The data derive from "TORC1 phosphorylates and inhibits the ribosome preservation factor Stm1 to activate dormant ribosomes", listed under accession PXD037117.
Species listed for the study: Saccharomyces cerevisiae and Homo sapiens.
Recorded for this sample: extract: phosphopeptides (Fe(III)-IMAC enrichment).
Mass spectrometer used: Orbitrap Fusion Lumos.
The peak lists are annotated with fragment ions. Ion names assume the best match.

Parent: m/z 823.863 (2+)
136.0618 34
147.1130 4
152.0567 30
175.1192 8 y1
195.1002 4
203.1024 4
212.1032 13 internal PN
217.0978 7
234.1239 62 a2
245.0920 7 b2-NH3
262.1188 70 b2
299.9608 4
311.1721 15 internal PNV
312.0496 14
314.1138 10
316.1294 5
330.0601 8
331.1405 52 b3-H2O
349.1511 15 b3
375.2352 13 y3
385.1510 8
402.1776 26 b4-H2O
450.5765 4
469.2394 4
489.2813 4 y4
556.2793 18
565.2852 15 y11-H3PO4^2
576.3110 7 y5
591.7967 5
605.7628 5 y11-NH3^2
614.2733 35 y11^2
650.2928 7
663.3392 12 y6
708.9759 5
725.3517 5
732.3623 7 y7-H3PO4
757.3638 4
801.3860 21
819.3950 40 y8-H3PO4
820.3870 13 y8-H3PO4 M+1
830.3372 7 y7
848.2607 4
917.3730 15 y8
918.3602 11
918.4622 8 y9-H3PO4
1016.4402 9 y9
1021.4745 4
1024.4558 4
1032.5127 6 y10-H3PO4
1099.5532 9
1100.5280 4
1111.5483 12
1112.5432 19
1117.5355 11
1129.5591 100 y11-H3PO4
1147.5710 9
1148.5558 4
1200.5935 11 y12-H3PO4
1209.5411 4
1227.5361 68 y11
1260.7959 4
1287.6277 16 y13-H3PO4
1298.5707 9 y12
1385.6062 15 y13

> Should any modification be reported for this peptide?
The answer is yes: phosphorylation on S9.

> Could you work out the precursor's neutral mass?
(m/z − 1.00728) × 2 = 1645.711 Da.

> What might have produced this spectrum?
NFSAPNVSS[Phospho]SSNSLR
Posterior probability: 95%

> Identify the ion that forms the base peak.
Identity of m/z 1129.5591: y11-H3PO4 - the last 11 residues (PNVSSSSNSLR), charge 1+ after loss of phosphoric acid.